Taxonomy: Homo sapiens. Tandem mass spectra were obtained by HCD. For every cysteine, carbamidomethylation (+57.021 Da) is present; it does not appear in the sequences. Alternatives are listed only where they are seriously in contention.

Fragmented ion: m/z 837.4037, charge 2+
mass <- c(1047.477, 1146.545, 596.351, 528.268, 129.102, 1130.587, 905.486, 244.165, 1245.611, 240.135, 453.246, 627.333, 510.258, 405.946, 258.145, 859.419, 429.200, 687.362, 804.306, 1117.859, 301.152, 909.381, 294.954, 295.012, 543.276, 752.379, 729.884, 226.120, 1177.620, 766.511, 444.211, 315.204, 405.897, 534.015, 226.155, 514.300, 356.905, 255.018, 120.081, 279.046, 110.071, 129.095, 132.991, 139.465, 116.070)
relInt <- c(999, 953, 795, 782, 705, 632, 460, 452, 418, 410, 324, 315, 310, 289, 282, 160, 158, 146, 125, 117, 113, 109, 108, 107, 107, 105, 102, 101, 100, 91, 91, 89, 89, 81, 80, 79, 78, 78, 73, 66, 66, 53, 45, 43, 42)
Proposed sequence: (ac)-EEKVVGMEESQAAPK
How sure: confident
PTMs: acetylation on the N-terminus | Intensity explained: 58% | Organism: Homo sapiens | Measured neutral mass: 1672.793 Da | Stretches of unproven order: E1-E2, G6-M7, E8-S10, Q11-A12, P14-K15
Annotated peaks:
  1047.477 y10
  1146.545 y11
  528.268 b4
  129.102 y1-H2O
  244.165 y2
  1245.611 y12
  240.135 AAP internal
  627.333 b5
  510.258 b4-H2O
  258.145 EK internal
  859.419 y8
  429.200 b3
  687.362 y13++
  315.204 y3
  226.155 y2-H2O
  514.300 y5